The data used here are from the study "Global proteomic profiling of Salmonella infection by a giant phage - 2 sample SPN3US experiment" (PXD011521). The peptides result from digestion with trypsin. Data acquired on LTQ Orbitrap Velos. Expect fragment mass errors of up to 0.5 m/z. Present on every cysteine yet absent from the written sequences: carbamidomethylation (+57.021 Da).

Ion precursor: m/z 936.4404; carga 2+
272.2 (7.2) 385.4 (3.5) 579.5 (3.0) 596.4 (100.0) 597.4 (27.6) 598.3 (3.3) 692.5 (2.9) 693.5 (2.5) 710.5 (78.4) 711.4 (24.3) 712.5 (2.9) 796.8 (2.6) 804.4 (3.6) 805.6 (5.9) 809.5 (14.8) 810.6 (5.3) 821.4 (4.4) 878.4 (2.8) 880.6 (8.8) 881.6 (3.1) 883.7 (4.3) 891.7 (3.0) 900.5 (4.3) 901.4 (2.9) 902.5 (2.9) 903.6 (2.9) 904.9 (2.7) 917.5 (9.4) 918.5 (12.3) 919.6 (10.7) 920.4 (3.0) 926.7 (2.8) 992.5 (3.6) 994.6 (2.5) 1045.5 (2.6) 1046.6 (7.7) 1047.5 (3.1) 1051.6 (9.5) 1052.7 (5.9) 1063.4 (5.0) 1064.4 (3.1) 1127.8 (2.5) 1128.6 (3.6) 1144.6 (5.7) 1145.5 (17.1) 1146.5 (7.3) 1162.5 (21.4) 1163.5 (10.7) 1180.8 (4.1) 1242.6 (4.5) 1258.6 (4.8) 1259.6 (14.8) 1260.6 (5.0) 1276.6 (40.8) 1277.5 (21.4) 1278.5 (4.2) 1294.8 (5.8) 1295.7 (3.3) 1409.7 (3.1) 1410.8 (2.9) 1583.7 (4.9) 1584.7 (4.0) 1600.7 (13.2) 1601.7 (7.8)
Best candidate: YVAEDNEGNAVNPNLPR
How sure: very strong, 99%
Elemental formula: C79H122N24O29 | Monoisotopic mass: 1870.8810 Da | Bonds covered: 12 of 16 | Observed mass: 1870.866 Da
Ions assigned:
mz,ion
272.2,y2
385.4,y3
596.4,y5
597.4,y5 isotope
710.5,y6
711.4,y6 isotope
804.4,b7-17
805.6,y15(2+)
809.5,y7
810.6,y7 isotope
821.4,b7
878.4,b8
880.6,y8
881.6,y8 isotope
992.5,b9
994.6,y9
1045.5,b10-18
1046.6,b10-17
1047.5,b10-17 isotope
1051.6,y10
1052.7,y10 isotope
1063.4,b10
1064.4,b10 isotope
1144.6,b11-18
1145.5,b11-17
1146.5,b11-17 isotope
1162.5,b11
1163.5,b11 isotope
1180.8,y11
1258.6,b12-18
1259.6,b12-17
1260.6,b12-17 isotope
1276.6,b12
1277.5,b12 isotope
1294.8,y12
1295.7,y12 isotope
1409.7,y13
1410.8,y13 isotope
1583.7,b15-17
1584.7,b15-17 isotope
1600.7,b15
1601.7,b15 isotope